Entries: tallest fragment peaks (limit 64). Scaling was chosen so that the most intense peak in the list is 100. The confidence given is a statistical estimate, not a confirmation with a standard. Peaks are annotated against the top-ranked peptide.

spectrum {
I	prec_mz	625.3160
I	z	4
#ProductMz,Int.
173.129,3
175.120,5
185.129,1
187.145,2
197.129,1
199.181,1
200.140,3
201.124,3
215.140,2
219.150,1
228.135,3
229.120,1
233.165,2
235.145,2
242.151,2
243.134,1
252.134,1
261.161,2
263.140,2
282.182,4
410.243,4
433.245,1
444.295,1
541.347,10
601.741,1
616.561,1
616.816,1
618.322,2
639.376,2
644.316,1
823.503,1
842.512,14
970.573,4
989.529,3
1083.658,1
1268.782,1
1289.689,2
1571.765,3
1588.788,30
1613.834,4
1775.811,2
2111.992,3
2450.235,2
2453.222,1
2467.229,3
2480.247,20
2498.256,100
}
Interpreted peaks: 175.120 y1 | 444.295 y4 | 541.347 y5 | 1268.782 y11 | 2111.992 b18 | 2498.256 parent
Peptide: YNSWPSSLQELLRPTFPGVIR + a calcium ion in place of two protons (+37.947 Da) (site open) - low, 40% / other - low, 60%

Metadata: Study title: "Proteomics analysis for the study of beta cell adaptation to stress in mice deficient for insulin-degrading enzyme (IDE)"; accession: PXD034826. Species sampled: Mus musculus. The sample: strain: NOD; material: pancreatic islets. The enzyme used for digestion was trypsin. Acquisition instrument: timsTOF. Note that fragments of known charge are reported as if singly charged.